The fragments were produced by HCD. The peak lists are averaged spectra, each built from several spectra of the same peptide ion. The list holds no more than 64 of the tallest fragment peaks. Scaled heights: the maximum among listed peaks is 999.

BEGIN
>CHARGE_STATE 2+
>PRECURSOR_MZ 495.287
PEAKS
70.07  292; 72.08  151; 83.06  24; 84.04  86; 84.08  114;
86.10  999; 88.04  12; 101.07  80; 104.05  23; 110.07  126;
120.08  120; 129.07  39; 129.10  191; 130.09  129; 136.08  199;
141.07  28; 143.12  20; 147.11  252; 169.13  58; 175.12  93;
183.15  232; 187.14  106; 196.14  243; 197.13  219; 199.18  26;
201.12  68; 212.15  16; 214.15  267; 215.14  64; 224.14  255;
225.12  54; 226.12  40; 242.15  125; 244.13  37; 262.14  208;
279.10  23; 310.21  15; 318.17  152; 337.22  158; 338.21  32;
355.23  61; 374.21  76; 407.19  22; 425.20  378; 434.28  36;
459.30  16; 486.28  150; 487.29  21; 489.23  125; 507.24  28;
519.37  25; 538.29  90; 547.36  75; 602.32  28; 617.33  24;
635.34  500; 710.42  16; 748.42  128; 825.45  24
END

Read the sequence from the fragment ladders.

A precursor at m/z 495.287 with charge 2+ means a neutral mass of 988.559 Da.

Series: y; read from: C-terminus; start: water plus a proton (19.018):
y1 147.11: +128.09 = K
y2 262.14: +115.03 = D
y3 425.20: +163.06 = Y
y4 538.29: +113.09 = L/I
y5 635.34: +97.05 = P
y6 748.42: +113.08 = L/I
Spacing between the final y ion and MH+: 241.15 = a gap that could be L/I + Q

For the b series, read from the N-terminus and start from a proton (1.007):
b2 242.15: +241.14 = a gap that could be L/I + Q
b3 355.23: +113.08 = L/I

So far the sequence reads (241.14 Da)LPLYDK, with masses in place of the unread parts. Mass does not tell L from I, so L stands for either.

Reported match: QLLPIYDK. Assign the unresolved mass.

QL accounts for the 241.14 gap (calc. 241.143).
The whole peptide comes to 988.559 Da, against 988.559 measured.

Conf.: 0.99
Assignments: 86.10 = Imm-L/I, 635.34 = y5, 425.20 = y3, 70.07 = Imm-P, 214.15 = a2, 224.14 = b2-H2O, 147.11 = y1, 262.14 = y2, 136.08 = Imm-Y, 129.10 = y1-H2O, 337.22 = b3-H2O, 318.17 = y5²⁺, 486.28 = precursor-H2O²⁺, 130.09 = y1-NH3, 748.42 = y6, 489.23 = PIYD internal, 242.15 = b2, 84.08 = Imm-K-NH3, 538.29 = y4, 84.04 = Imm-Q-NH3, 101.07 = a1, 374.21 = PIY internal, 547.36 = b5-H2O, 355.23 = b3, 225.12 = b2-NH3, 244.13 = y2-H2O, 434.28 = b4-H2O, 338.21 = b3-NH3, 825.45 = b7-H2O, 617.33 = y5-H2O, 279.10 = YD internal, 407.19 = y3-H2O, 487.29 = LPIY internal, 710.42 = b6-H2O, 88.04 = Imm-D